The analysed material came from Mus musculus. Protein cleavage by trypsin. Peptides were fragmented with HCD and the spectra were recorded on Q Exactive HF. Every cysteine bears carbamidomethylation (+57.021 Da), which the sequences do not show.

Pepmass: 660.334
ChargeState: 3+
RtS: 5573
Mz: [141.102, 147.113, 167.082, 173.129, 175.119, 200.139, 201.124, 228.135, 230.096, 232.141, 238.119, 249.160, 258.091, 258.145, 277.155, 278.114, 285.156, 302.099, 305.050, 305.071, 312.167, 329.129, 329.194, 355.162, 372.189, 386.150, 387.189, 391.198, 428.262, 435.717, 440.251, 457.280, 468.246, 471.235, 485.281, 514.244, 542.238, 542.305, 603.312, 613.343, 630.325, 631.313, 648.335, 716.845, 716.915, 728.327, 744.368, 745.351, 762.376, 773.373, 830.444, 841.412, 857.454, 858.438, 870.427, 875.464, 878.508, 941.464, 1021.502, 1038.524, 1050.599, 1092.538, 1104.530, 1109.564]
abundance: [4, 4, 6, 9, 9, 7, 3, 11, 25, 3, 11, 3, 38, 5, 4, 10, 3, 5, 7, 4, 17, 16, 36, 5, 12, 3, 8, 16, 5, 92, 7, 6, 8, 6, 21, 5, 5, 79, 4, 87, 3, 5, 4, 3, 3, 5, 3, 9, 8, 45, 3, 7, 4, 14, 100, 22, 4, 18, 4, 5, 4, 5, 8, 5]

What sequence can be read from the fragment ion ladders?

In neutral form, the 3+ precursor at m/z 660.334 has a mass of 1977.980 Da.

The y ions, taken from the C-terminus, build up from water plus a proton (19.018):
y1 175.119: +156.101 = R
y2 232.141: +57.022 = G
y3 329.194: +97.053 = P
y4 428.262: +99.068 = V
y ion 542.305: +114.043 = maybe N, or G + G
y ion 613.343: +71.038 = A
y ion 773.373: +160.030 = C(+57.02)
y ion 870.427: +97.054 = P
y ion 941.464: +71.037 = A
y ion 1104.530: +163.066 = Y
Intact peptide (MH+) less the final y ion: 874.46 = an open gap

Stepping through the b ions from the N-terminus, beginning from a proton (1.007):
b ion 258.145: +257.138 = a gap, perhaps E + K, or R + T
b ion 372.189: +114.044 = N
b ion 648.335: +276.146 = a gap, perhaps L/I + Y
b ion 762.376: +114.041 = N
b ion 875.464: +113.088 = L/I
b ion 1038.524: +163.060 = Y
b ion 1109.564: +71.040 = A

Partial sequence: (257.138 Da)N(276.146 Da)NLYAPCA(114.043 Da)VPGR. Read L as L or I.

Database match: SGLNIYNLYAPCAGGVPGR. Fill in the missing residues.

SGL weighs 257.138, for the gap of 257.138.
IY weighs 276.147, for the gap of 276.146.
GG weighs 114.043, for the gap of 114.043.
The peptide's calculated mass is 1977.973 Da.

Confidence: very strong, 99%
Assigned peaks: 175.119 y1, 232.141 y2, 329.194 y3, 428.262 y4, 542.305 y6, 613.343 y7, 773.373 y8, 387.189 y8 2+, 870.427 y9, 435.717 y9 2+, 941.464 y10, 471.235 y10 2+, 1104.530 y11, 258.145 b3, 372.189 b4, 648.335 b6, 762.376 b7, 875.464 b8, 1038.524 b9, 1109.564 b10, 312.167 y3-NH3, 355.162 b4-NH3, 468.246 b5-NH3, 630.325 b6-H2O, 631.313 b6-NH3, 744.368 b7-H2O, 745.351 b7-NH3, 857.454 b8-H2O, 858.438 b8-NH3, 1021.502 b9-NH3, 1092.538 b10-NH3, 200.139 int LN-CO, 228.135 int LN, 230.096 int PC-CO, 249.160 int IY-CO, 258.091 int PC, 277.155 int IY, 278.114 int YN, 285.156 int GLN, 329.129 int APC, 386.150 int PCAG, 391.198 int NIY, 542.238 int PCAGGV